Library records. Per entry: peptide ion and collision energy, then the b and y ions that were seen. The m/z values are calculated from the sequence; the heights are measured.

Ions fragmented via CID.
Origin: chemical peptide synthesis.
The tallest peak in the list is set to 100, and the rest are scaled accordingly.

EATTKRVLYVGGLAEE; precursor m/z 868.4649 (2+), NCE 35
277.103 4 y2
302.135 1 b3
348.140 7 y3
403.182 2 b4
450.269 3 b8^2+
461.224 4 y4
518.246 5 y5
531.277 2 b5
575.267 29 y6
581.335 13 b10^2+
603.330 4 y11^2+
609.846 14 b11^2+
638.356 6 b12^2+
667.377 11 y12^2+
674.336 26 y7
687.378 23 b6
694.898 24 b13^2+
717.901 7 y13^2+
730.417 22 b14^2+
768.425 11 y14^2+
786.447 40 b7
794.938 95 b15^2+
803.944 20 y15^2+
837.399 72 y8
899.531 72 b8
950.483 11 y9
1049.551 3 y10
1062.594 54 b9
1161.663 100 b10
1205.652 13 y11
1218.684 20 b11
1275.706 11 b12
1333.747 4 y12
1388.790 7 b13
1434.795 2 y13
1459.827 4 b14

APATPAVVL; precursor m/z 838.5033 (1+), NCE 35
341.182 8 b4
438.235 25 b5
498.329 64 y5
509.272 12 b6
599.376 13 y6
608.340 79 b7
707.409 100 b8
767.466 3 y8

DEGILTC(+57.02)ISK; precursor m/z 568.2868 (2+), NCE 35
234.145 3 y2
245.077 23 b2
302.098 22 b3
347.229 2 y3
415.182 33 b4
446.252 3 y8^2+
507.260 11 y4
510.773 5 y9^2+
528.266 15 b5
608.307 29 y5
629.314 5 b6
721.391 100 y6
789.345 1 b7
834.475 4 y7
891.497 26 y8
902.429 6 b8
989.461 4 b9

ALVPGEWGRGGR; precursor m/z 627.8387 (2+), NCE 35
185.128 4 b2
284.197 7 b3
289.162 4 y3
344.686 14 y6^2+
409.207 2 y7^2+
486.244 100 y9^2+
502.284 2 y5
535.778 21 y10^2+
567.314 3 b6
592.320 3 y11^2+
688.364 13 y6
817.406 2 y7
874.428 3 y8
966.516 3 b9
971.481 28 y9
1070.549 1 y10
1080.558 4 b11

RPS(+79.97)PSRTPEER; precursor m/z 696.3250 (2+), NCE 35
254.161 34 b2
304.162 34 y2
431.700 2 b7^2+
530.257 13 y4
569.748 100 y9^2+
609.269 96 b10^2+
618.274 42 y10^2+
631.305 12 y5
761.345 13 b6
862.393 8 b7
874.438 9 y7
959.446 3 b8
971.490 31 y8
1088.488 31 b9
1138.489 28 y9
1217.531 13 b10
1235.542 5 y10

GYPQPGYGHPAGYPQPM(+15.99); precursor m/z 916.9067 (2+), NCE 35
263.106 6 y2
446.203 2 b4
488.217 9 y4
651.281 2 y5
694.309 15 y13^2+
708.302 2 y6
763.341 4 b7
785.857 3 b15^2+
806.864 100 y15^2+
820.362 1 b8
834.384 3 b16^2+
876.392 11 y8
957.421 8 b9
1013.451 1 y9
1070.472 6 y10
1125.511 11 b11
1182.533 2 b12
1233.536 1 y11
1290.557 1 y12
1345.596 16 b13
1387.610 27 y13
1570.707 18 b15

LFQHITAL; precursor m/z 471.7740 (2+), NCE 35
203.139 26 y2
261.160 12 b2
304.187 7 y3
341.698 10 y6^2+
370.708 7 b6^2+
389.218 9 b3
406.227 100 b7^2+
415.232 5 y7^2+
417.271 4 y4
526.277 6 b4
554.330 4 y5
639.361 18 b5
682.388 29 y6
740.409 43 b6
811.446 82 b7
829.457 7 y7

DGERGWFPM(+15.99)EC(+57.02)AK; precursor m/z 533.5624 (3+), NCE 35
351.154 7 b6^2+
376.159 100 y6^2+
378.181 2 y3
424.688 66 b7^2+
449.694 17 y7^2+
473.214 5 b8^2+
507.223 4 y4
515.221 3 b5
546.732 3 b9^2+
649.294 4 y10^2+
654.259 5 y5
701.300 13 b6
713.816 5 y11^2+
726.787 4 b12^2+
751.311 72 y6
848.369 46 b7
898.380 4 y7

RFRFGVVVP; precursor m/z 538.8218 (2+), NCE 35
215.139 2 y2
304.177 2 b2
332.688 1 b5^2+
382.222 6 b6^2+
431.756 32 b7^2+
460.771 30 y8^2+
481.290 100 b8^2+
862.505 5 b7
920.535 5 y8
961.573 4 b8

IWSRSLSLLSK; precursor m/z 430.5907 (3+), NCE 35
234.145 1 y2
272.156 9 b4^2+
300.171 14 b2
347.229 2 y3
372.214 2 b6^2+
387.203 2 b3
460.313 1 y4
495.801 100 y9^2+
547.345 6 y5
572.330 1 b10^2+
588.840 78 y10^2+

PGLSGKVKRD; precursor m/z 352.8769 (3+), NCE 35
155.081 4 b2
259.158 8 y4^2+
268.166 2 b3
270.661 1 b6^2+
290.146 2 y2
320.195 3 b7^2+
323.206 2 y5^2+
384.242 1 b8^2+
395.233 14 y7^2+
412.219 1 b5
418.241 10 y3
451.775 17 y8^2+
480.285 100 y9^2+
517.309 5 y4
540.314 3 b6

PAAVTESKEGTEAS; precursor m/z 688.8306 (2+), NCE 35
240.134 24 b3
306.130 2 y3
339.203 31 b4
404.688 2 y8^2+
407.177 1 y4
440.250 12 b5
464.199 2 y5
485.746 1 b10^2+
519.733 2 y10^2+
536.269 4 b11^2+
569.293 31 b6
593.241 10 y6
600.791 39 b12^2+
604.786 5 y12^2+
636.309 96 b13^2+
640.304 16 y13^2+
656.325 40 b7
721.336 20 y7
784.420 18 b8
808.368 49 y8
913.463 16 b9
937.411 30 y9
970.484 6 b10
1038.459 100 y10
1071.532 11 b11
1137.527 20 y11
1200.574 6 b12
1208.564 24 y12
1279.601 4 y13

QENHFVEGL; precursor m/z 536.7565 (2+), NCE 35
189.123 41 y2
255.109 1 b4^2+
258.108 3 b2
318.166 35 y3
328.643 2 b5^2+
372.151 2 b3
378.177 8 b6^2+
408.206 3 y7^2+
417.234 11 y4
442.698 65 b7^2+
471.209 100 b8^2+
472.727 3 y8^2+
509.210 25 b4
564.303 7 y5
656.279 12 b5
701.362 2 y6
755.347 90 b6
815.405 7 y7
884.390 70 b7
941.411 24 b8
944.447 1 y8

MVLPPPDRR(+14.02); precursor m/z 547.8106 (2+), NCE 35
189.135 6 y1
231.116 5 b2
279.161 3 y4^2+
327.688 12 y5^2+
344.200 8 b3
345.236 23 y2
376.214 44 y6^2+
432.756 13 y7^2+
441.253 2 b4
453.747 10 b8^2+
460.263 2 y3
482.290 5 y8^2+
538.306 100 b5
557.315 1 y4
635.359 1 b6
654.368 4 y5
750.385 4 b7
751.421 8 y6
864.505 1 y7
906.487 6 b8
963.573 1 y8